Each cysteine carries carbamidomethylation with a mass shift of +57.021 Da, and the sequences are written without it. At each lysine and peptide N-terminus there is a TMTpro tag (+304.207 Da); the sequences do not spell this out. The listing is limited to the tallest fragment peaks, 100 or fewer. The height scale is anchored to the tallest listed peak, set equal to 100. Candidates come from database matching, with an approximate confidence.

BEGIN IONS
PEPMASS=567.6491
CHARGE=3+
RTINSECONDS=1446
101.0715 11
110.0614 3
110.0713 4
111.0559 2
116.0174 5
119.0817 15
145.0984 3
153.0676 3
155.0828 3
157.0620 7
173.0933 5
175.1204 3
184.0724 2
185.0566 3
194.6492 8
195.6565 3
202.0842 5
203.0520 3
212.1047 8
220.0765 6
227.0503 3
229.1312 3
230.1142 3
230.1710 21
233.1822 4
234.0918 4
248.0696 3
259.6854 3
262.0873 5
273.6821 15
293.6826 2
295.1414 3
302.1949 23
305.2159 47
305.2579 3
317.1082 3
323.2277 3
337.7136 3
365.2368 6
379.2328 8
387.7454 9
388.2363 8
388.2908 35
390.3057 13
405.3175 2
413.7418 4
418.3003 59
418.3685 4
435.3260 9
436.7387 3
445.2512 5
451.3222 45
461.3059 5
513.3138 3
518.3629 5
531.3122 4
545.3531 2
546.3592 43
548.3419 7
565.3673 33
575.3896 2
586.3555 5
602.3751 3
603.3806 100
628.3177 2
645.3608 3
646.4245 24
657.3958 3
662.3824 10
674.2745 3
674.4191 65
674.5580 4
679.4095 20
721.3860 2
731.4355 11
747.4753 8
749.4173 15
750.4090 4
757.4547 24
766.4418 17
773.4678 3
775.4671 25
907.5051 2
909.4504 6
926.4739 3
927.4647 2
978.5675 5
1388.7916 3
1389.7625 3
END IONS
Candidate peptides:
1. LQGATCSNNK (secure, 99%)
Modified residues: only the fixed ones | Chemical formula: C58[13C]14H123N17[15N]4O23S | Theoretical neutral mass: 1699.9172 Da | Explained intensity: 67% | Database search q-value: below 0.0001 | Protein match: Cytoplasmic dynein 1 heavy chain 1 (Dync1h1, Q9JHU4) | Protein positions: 4563-4572 | Species: Mus musculus | Neutral mass: 1699.925 Da
Marked peaks: y1 (451.3222), y2 (565.3673), y3 (679.4095), y4 (766.4418), y5 (926.4739), b1 (418.3003), b2 (546.3592), b3 (603.3806), b4 (674.4191), b5 (775.4671), y2-NH3 (548.3419), y3-NH3 (662.3824), y4-NH3 (749.4173), y5-NH3 (909.4504), b3-NH3 (586.3555), b4-NH3 (657.3958), b5-H2O (757.4547), a1 (390.3057), a2 (518.3629), a3 (575.3896), a4 (646.4245), a5 (747.4753), internal-AT-CO (145.0984), internal-AT-H2O (155.0828), internal-AT (173.0933), internal-SN-H2O (184.0724), internal-SN (202.0842), internal-GAT-H2O (212.1047), internal-CS-CO (220.0765), internal-GAT (230.1142), internal-TC-CO (234.0918), internal-CS (248.0696), internal-TC (262.0873), immonium Q (101.0715), intact tag (305.2159)

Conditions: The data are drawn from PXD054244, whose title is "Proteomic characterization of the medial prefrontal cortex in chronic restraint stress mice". Species of origin: Mus musculus. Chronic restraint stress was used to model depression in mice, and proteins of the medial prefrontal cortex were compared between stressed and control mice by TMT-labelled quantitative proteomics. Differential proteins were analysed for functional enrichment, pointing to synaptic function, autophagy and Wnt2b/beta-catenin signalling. Medial prefrontal cortex lysed in SDS buffer with protease inhibitors, reduced with DTT, alkylated with iodoacetamide, acetone precipitated, digested, TMT labelled; LC-MS/MS on Orbitrap Fusion Lumos. Recorded for this sample: material: medial prefrontal cortex. Peptides were produced with trypsin as the protease. The experiment used Orbitrap Fusion Lumos as its mass spectrometer.